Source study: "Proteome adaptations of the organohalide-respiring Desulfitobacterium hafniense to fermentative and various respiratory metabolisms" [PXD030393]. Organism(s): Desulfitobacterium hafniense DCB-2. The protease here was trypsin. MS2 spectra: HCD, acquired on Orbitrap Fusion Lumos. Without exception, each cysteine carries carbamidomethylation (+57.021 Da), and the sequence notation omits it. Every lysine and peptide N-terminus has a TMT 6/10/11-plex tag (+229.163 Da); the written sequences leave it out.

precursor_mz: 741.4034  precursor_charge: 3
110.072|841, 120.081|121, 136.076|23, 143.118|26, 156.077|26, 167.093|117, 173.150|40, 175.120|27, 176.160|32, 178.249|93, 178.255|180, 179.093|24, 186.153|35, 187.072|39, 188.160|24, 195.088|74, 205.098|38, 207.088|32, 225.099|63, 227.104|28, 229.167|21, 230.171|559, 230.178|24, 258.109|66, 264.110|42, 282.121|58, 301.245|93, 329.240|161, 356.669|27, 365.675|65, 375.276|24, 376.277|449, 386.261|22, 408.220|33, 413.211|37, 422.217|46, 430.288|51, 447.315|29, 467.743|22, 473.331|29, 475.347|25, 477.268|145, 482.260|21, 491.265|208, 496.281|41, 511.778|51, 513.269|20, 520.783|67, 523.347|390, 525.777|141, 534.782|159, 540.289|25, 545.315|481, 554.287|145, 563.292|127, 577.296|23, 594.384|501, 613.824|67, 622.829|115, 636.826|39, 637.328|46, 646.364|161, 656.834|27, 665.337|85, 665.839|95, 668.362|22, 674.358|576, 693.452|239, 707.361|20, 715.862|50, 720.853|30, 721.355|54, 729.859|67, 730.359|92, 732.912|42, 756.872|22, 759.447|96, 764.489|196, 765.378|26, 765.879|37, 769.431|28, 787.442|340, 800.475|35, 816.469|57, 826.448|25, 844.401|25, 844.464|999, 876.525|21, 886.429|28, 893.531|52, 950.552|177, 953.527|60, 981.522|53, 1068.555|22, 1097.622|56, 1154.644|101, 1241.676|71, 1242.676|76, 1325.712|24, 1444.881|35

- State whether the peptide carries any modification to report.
  Nope.

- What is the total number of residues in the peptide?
  A total of 17 residues.

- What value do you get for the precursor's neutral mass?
  The calculation (m/z − 1.00728) × 3 returns 2221.188 Da.

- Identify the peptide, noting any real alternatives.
  VTDELGHSGFGEAVAFK [99%]

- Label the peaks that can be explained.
  844.464 b(6), 110.072 imm(H), 674.358 b(4), 230.171 whole tag, 594.384 y(3), 545.315 b(3), 376.277 y(1), 523.347 y(2), 787.442 b(5), 693.452 y(4), 491.265 b(7)(2+), 764.489 y(5), 950.552 y(7), 329.240 b(1), 646.364 a(4), 534.782 b(8)(2+), 554.287 b(9)-18(2+), 525.777 b(8)-18(2+), 563.292 b(9)(2+), 120.081 imm(F), 167.093 internal GH-28, 1154.644 y(9), 759.447 a(5), 665.839 b(11)(2+)+i, 301.245 a(1), 730.359 b(12)(2+)+i, 665.337 b(11)(2+), 1242.676 y(10)+i, 195.088 internal GH, 1241.676 y(10), 729.859 b(12)(2+), 258.109 internal GEA, 225.099 internal HS, 953.527 a(7), 282.121 internal GHS, 816.469 a(6), 1097.622 y(8), 981.522 b(7), 893.531 y(6), 430.288 b(2), 637.328 b(10)(2+)+i, 264.110 internal GHS-18, 187.072 internal GE, 636.826 b(10)(2+), 205.098 internal GF, 765.879 b(13)(2+)+i, 207.088 internal HS-18, 720.853 b(12)-18(2+), 769.431 b(5)-18, 765.378 b(13)(2+), 826.448 b(6)-18, 1068.555 b(8), 482.260 b(7)-18(2+)

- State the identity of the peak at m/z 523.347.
  m/z 523.347 corresponds to y(2), i.e. the last 2 residues (FK), charge 1+.

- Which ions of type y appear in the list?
  y1, y2, y3, y4, y5, y6, y7, y8, y9 and y10.

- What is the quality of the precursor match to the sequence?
  Error +4.4 ppm vs. calculated m/z 741.4001.